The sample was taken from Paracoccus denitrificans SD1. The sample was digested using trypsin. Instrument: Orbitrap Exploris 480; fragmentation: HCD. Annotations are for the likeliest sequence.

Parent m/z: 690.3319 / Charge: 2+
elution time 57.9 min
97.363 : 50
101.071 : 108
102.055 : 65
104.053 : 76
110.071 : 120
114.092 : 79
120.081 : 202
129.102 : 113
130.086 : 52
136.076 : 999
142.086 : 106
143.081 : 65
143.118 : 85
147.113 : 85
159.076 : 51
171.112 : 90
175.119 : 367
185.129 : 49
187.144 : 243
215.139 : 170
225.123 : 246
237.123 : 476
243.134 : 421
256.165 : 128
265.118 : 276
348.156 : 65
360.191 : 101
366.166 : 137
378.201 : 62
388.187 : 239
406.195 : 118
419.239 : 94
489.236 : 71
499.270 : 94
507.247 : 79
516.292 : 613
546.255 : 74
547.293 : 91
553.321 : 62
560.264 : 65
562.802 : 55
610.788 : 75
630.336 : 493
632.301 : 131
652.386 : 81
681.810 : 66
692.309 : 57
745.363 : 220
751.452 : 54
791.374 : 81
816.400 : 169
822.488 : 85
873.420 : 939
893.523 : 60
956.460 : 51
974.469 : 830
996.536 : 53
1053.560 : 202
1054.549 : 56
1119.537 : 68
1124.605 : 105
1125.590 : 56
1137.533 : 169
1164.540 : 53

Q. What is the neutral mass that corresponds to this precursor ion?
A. Mass (neutral) 1378.649 Da, computed as (m/z − 1.00728) × 2.

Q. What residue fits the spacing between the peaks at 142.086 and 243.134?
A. A residue mass of 101.048, that of threonine (T), matches the observed gap of 101.048.

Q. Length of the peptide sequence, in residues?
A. Number of residues: 12.

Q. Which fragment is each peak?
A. 136.08: Y immonium, 873.42: y8, 974.47: y9, 516.29: y4, 630.34: y5, 237.12: TY-CO internal, 243.13: b2, 175.12: y1, 265.12: TY internal, 225.12: b2-H2O, 388.19: b3-H2O, 745.36: y6, 120.08: F immonium, 215.14: a2, 1137.53: y10, 816.40: y7, 366.17: TYT internal, 406.20: b3, 142.09: b1, 499.27: y4-NH3, 419.24: y3, 114.09: a1, 507.25: b4, 610.79: y11-H2O²⁺, 546.26: b5-H2O, 489.24: b4-H2O, 348.16: TYT-H2O internal, 560.26: y10-H2O²⁺, 378.20: a3, 956.46: y9-H2O, 159.08: TG internal

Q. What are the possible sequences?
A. (+42.01)-VTYTGADNPPFR, very strong, 99%

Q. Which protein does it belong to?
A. L-asparagine ABC transporter membrane protein / L-glutamine ABC transporter membrane protein / L-glutamate ABC transporter membrane protein / L-aspartate ABC transporter membrane protein (Pden_0794, A1B062), residues 2 to 13.

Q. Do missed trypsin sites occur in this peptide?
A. None present.

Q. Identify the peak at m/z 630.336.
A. m/z 630.336 is due to y5, that is, the last 5 residues (NPPFR), charge 1+.